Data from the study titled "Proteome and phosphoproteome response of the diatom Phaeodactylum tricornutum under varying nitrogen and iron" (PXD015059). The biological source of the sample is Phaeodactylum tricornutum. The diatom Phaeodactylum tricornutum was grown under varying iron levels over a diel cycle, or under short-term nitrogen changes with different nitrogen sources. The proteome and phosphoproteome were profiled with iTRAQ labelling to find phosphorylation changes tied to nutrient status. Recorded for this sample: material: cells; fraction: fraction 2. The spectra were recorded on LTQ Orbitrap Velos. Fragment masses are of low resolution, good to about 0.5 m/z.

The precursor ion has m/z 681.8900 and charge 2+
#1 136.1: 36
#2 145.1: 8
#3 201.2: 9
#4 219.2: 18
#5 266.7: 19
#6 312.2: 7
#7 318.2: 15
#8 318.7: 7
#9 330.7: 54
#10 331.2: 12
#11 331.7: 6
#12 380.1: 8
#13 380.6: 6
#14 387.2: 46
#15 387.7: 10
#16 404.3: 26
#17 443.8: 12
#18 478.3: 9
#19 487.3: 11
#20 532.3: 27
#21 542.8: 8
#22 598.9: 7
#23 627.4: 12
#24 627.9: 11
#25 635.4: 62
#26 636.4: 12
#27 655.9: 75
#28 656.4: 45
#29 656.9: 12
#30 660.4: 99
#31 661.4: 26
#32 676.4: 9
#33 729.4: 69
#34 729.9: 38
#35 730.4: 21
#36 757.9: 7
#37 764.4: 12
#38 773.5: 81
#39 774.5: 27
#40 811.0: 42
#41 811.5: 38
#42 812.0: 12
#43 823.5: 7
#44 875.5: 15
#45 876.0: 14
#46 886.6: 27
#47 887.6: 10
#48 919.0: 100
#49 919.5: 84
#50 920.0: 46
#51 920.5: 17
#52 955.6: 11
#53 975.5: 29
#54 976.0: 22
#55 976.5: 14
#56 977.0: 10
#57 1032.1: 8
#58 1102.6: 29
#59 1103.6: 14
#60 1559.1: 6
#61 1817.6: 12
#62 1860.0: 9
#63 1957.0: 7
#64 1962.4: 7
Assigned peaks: none made
Suggested sequence: no peptide assigned